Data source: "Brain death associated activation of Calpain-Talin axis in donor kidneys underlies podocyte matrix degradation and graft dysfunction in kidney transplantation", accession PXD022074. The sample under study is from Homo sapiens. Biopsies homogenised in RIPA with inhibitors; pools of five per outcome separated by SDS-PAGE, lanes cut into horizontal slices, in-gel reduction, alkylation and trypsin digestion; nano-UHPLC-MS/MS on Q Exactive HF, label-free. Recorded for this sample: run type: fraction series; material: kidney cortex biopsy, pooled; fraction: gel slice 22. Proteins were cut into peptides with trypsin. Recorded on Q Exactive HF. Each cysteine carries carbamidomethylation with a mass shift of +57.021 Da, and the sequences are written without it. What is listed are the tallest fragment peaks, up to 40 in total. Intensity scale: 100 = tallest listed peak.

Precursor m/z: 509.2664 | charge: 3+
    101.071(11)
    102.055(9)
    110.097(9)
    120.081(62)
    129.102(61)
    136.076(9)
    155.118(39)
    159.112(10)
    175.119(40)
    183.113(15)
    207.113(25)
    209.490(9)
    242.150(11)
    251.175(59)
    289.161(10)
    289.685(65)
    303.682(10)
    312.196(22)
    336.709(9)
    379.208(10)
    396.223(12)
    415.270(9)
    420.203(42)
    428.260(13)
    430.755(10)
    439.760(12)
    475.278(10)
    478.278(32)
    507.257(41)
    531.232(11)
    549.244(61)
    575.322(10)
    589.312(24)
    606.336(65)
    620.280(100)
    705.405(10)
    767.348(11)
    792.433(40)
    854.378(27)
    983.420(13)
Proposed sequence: [+26.0157]-IKFKESFAEMNR (85%); another sequence or form (15%)
Modified residues: an acetaldehyde adduct on the N-terminus
Theoretical neutral mass: 1524.7759 Da
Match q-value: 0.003
From protein: Cytochrome c oxidase subunit 4 isoform 1, mitochondrial (COX4I1, P13073)
Precursor neutral mass: 1524.777 Da
Ion assignments: y5 620.28, immonium F 120.08, y4 549.24, b2-NH3 251.18, y3 420.20, y1 175.12, y7 854.38, y8 983.42, y6 767.35, y4-H2O 531.23, y2 289.16, b5²⁺ 336.71, b3 415.27, immonium E 102.06